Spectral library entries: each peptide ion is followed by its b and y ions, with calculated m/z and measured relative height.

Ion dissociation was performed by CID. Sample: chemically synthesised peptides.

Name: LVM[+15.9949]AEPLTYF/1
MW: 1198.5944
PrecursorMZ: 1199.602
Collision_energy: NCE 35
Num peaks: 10
431.232 10 b4
560.275 80 b5
640.334 529 y5
657.328 20 b6
769.377 20 y6
770.412 170 b7
840.414 30 y7
871.459 340 b8
987.449 60 y8
1034.523 999 b9

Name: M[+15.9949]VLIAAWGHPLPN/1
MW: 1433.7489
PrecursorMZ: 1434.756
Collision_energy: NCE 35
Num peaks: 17
440.250 37 y4
544.316 37 b5
577.309 74 y5
615.353 25 b6
634.331 210 y6
801.433 123 b7
820.410 210 y7
858.454 111 b8
891.447 148 y8
962.484 185 y9
995.513 999 b9
1075.568 74 y10
1092.566 49 b10
1188.652 99 y11
1205.650 814 b11
1287.721 62 y12
1302.703 197 b12

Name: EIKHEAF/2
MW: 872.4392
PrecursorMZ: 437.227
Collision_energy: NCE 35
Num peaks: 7
166.086 999 y1
237.123 375 y2
354.687 749 b6²⁺
372.706 624 y6²⁺
631.320 500 y5
637.330 250 b5
708.367 375 b6

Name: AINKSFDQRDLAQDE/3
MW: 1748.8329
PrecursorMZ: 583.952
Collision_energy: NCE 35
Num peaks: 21
185.128 30 b2
263.087 110 y2
299.171 10 b3
391.146 40 y3
423.701 10 y7²⁺
427.266 20 b4
462.183 50 y4
487.731 20 y8²⁺
530.780 80 b9²⁺
545.244 10 y9²⁺
575.267 60 y5
644.836 120 b11²⁺
662.294 10 y11²⁺
680.354 330 b12²⁺
690.294 20 y6
726.342 10 y12²⁺
744.384 999 b13²⁺
776.394 30 b7
783.363 180 y13²⁺
801.897 509 b14²⁺
839.905 40 y14²⁺

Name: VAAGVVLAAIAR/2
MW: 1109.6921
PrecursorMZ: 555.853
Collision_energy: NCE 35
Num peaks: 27
171.113 30 b2
175.119 20 y1
242.150 40 b3
246.156 120 y2
299.171 150 b4
307.703 10 y6²⁺
357.237 20 y7²⁺
359.240 250 y3
398.240 420 b5
406.771 20 y8²⁺
430.277 410 y4
435.282 10 y9²⁺
470.801 160 y10²⁺
497.308 350 b6
501.314 519 y5
506.319 100 y11²⁺
610.392 310 b7
614.398 480 y6
681.429 330 b8
713.467 999 y7
752.466 230 b9
812.535 90 y8
865.551 150 b10
869.557 160 y9
936.588 60 b11
940.594 220 y10
1011.631 20 y11

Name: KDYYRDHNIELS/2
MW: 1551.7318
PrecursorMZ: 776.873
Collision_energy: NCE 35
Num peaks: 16
244.129 10 b2
546.747 60 b8²⁺
603.289 290 b9²⁺
655.312 50 y10²⁺
667.810 619 b10²⁺
712.362 200 y6
724.352 999 b11²⁺
726.357 30 b5
841.384 180 b6
978.443 70 b7
983.490 20 y8
1092.486 50 b8
1146.554 20 y9
1205.570 50 b9
1309.617 60 y10
1424.644 20 y11

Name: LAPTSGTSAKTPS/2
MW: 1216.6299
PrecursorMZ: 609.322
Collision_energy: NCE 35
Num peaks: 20
203.103 70 y2
304.150 40 y3
432.245 20 y4
470.261 20 b5
503.282 20 y5
508.275 150 b11²⁺
517.262 999 y11²⁺
527.282 50 b6
552.780 70 y12²⁺
556.801 40 b12²⁺
590.314 40 y6
628.330 20 b7
691.362 20 y7
748.384 30 y8
786.399 20 b9
835.416 20 y9
914.494 50 b10
936.463 20 y10
1015.542 180 b11
1033.516 40 y11

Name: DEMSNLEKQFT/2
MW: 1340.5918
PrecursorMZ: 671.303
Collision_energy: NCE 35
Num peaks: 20
245.077 35 b2
267.134 88 y2
376.117 35 b3
395.193 35 y3
463.149 18 b4
523.287 140 y4
538.240 280 b9²⁺
549.268 35 y9²⁺
611.774 999 b10²⁺
613.790 35 y10²⁺
652.330 123 y5
690.276 70 b6
765.414 35 y6
819.319 105 b7
879.457 35 y7
947.414 105 b8
966.489 70 y8
1075.472 508 b9
1097.530 18 y9
1222.541 53 b10

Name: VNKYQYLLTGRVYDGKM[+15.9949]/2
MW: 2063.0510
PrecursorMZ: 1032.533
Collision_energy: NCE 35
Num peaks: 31
351.170 92 y3
466.197 37 y4
505.277 74 b4
629.260 37 y5
633.336 55 b5
728.328 37 y6
780.398 37 y13²⁺
796.399 74 b6
799.938 55 b13²⁺
857.452 240 b14²⁺
861.930 55 y14²⁺
884.429 55 y7
885.962 37 b15²⁺
909.483 111 b7
925.977 74 y15²⁺
941.451 259 y8
950.010 999 b16²⁺
982.999 74 y16²⁺
1022.567 55 b8
1042.499 74 y9
1123.615 55 b9
1155.583 148 y10
1268.667 111 y11
1336.737 74 b11
1431.730 92 y12
1435.806 111 b12
1559.789 55 y13
1598.869 130 b13
1713.896 426 b14
1722.852 55 y14
1770.917 37 b15

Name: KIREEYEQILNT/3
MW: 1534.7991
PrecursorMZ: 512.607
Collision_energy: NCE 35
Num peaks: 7
199.647 20 b3²⁺
234.108 30 y2
410.222 10 b6²⁺
474.743 20 b7²⁺
595.314 340 b9²⁺
651.856 999 b10²⁺
708.878 340 b11²⁺

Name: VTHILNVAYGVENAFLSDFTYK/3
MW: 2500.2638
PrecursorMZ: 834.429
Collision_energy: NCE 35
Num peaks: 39
310.176 73 y2
339.700 73 b6²⁺
411.224 97 y3
534.795 49 b10²⁺
558.292 97 y4
564.350 49 b5
584.330 73 b11²⁺
603.295 49 y10²⁺
648.851 97 b12²⁺
667.817 24 y11²⁺
673.319 341 y5
678.393 49 b6
705.872 122 b13²⁺
717.351 24 y12²⁺
741.391 560 b14²⁺
745.862 999 y13²⁺
760.351 804 y6
777.462 122 b7
814.925 341 b15²⁺
848.499 122 b8
862.912 97 y15²⁺
871.467 439 b16²⁺
873.435 512 y7
912.446 49 y16²⁺
914.983 219 b17²⁺
972.497 195 b18²⁺
1011.562 97 b9
1020.504 634 y8
1026.010 49 y18²⁺
1046.031 195 b19²⁺
1068.584 73 b10
1082.552 24 y19²⁺
1091.541 97 y9
1096.555 268 b20²⁺
1167.652 73 b11
1178.086 146 b21²⁺
1205.584 122 y10
1296.695 49 b12
1334.626 97 y11